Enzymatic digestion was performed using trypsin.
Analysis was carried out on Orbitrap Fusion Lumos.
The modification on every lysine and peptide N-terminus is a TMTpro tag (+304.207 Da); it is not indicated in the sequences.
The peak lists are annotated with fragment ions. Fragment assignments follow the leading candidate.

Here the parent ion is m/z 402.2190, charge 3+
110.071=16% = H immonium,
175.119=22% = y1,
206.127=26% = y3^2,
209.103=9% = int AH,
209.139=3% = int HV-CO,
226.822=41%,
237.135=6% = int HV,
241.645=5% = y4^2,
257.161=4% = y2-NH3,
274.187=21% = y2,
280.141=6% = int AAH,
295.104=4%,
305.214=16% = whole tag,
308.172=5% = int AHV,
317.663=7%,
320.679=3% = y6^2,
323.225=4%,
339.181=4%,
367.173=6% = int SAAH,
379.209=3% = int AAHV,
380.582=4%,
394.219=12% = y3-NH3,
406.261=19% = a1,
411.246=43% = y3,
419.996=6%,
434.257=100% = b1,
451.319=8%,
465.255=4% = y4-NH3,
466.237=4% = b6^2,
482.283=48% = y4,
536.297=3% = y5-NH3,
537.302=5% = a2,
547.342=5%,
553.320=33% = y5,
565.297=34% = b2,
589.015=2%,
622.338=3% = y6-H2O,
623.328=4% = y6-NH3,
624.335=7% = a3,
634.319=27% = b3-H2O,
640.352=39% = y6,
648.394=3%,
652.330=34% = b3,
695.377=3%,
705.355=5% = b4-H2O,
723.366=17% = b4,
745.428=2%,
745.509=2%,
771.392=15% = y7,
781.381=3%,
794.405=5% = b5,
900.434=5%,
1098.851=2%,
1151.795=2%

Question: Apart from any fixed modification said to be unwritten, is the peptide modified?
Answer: No, nothing to report.

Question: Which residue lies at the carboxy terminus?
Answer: Arginine (R)

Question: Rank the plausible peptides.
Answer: EMSAAHVR (0.99)

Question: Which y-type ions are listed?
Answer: y1, y2, y3, y4, y5, y6 and y7.